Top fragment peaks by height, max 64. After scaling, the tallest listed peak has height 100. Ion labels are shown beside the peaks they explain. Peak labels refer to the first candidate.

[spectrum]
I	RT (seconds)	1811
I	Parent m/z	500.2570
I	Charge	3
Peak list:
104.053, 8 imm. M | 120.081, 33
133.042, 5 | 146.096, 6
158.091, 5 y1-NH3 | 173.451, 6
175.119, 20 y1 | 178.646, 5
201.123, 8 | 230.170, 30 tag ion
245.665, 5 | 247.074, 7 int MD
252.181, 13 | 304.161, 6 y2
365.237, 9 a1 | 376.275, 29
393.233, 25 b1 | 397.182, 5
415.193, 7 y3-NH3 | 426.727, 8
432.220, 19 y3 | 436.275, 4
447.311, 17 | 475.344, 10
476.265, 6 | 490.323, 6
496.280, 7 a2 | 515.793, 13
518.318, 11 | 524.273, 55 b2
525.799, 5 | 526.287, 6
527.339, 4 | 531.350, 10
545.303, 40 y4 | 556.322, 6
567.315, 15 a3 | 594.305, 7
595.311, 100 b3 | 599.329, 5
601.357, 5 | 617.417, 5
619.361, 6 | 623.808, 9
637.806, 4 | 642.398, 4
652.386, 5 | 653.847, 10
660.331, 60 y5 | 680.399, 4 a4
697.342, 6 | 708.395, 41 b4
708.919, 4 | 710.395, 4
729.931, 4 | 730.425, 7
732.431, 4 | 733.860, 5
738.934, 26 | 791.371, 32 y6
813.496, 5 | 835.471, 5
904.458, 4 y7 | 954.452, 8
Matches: {"[+229.1629]-YMALMDLQER": "99%"}
PTMs: a TMT 6/10/11-plex tag on the N-terminus
Elemental formula: C62[13C]4H108N15[15N]O19S2
Theoretical neutral mass: 1497.7523 Da
Precursor mass error: -2.1 ppm
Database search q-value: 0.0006
Precursor neutral mass: 1497.749 Da
Order not shown by the fragments: none

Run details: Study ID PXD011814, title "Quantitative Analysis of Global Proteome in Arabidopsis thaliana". Species of origin: Arabidopsis thaliana. Liquid nitrogen grinding, urea lysis, TCA precipitation, trypsin digestion, TMT 6-plex labelling, high pH RP-HPLC into 18 fractions, nanoLC-MS/MS on Q Exactive with EASY-nLC 1000. Experimental condition: material: seedling. Proteolysis: trypsin. The measurements used Q Exactive as the mass spectrometer and HCD for fragmentation.